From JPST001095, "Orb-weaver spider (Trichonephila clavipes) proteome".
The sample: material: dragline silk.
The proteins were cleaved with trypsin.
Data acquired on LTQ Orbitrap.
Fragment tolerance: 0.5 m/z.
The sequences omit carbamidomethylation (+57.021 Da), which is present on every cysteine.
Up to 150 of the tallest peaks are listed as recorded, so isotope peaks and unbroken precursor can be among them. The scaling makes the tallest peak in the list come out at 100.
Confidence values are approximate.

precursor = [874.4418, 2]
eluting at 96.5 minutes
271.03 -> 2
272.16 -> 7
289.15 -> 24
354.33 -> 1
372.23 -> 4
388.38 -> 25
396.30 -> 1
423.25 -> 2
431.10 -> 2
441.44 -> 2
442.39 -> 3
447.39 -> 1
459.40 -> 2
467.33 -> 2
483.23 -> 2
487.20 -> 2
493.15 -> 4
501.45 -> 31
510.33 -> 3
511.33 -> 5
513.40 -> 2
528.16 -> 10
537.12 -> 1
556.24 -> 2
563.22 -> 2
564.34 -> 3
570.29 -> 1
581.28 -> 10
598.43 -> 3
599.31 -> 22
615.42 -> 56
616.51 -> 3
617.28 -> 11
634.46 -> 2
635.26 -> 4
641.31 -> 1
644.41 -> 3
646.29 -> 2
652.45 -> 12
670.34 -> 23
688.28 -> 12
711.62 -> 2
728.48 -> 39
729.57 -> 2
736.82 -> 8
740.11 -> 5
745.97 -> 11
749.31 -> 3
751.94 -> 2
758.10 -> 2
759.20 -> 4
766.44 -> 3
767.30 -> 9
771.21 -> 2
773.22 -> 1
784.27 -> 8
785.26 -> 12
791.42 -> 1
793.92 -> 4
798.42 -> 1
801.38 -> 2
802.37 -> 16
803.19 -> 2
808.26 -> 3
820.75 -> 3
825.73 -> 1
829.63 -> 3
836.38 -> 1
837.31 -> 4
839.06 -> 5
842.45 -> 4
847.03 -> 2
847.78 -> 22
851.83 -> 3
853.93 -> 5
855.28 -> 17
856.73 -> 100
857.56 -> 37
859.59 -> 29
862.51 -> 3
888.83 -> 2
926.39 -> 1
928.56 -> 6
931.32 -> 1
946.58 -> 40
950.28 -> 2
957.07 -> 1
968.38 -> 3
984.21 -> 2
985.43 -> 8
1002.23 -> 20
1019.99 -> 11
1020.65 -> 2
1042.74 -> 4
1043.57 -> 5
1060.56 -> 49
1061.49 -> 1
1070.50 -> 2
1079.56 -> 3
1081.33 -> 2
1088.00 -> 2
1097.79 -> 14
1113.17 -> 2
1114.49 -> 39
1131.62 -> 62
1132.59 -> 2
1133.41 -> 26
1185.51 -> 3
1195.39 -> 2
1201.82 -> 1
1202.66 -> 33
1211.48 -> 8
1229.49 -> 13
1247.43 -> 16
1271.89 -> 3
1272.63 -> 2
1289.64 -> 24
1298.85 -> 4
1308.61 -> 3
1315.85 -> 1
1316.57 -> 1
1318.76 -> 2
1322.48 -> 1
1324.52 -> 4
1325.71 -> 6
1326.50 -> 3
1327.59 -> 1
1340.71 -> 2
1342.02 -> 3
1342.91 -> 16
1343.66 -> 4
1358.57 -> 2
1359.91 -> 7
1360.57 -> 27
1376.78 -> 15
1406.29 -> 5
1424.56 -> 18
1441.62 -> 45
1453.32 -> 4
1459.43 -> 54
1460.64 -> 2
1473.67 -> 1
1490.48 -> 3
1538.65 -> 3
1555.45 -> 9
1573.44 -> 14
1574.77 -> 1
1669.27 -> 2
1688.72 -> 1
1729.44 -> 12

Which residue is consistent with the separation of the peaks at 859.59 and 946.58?
Difference 86.99, in line with serine (S) (residue mass 87.03).

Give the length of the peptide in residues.
The peptide is 17 residues long.

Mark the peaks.
y2-NH3	272.16
y2	289.15
b4	372.23
y3	388.38
y4	501.45
b6-H2O	528.16
y5-NH3	598.43
b7-H2O	599.31
y5	615.42
y5 13C	616.51
b7	617.28
b8-H2O	670.34
b8	688.28
y6	728.48
y6 13C	729.57
y14 2+	745.97
b9	802.37
b9 13C	803.19
y7-NH3	842.45
y7	859.59
y8-H2O	928.56
y8	946.58
y9-NH3	1043.57
y9	1060.56
y9 13C	1061.49
y10	1131.62
y10 13C	1132.59
b12	1133.41
y11	1202.66
b13-H2O	1229.49
y12-NH3	1272.63
y12	1289.64
b14-NH3	1343.66
b14	1360.57
y13	1376.78

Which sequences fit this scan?
SGLNSSAANSMLNLVNR
Posterior probability: 99%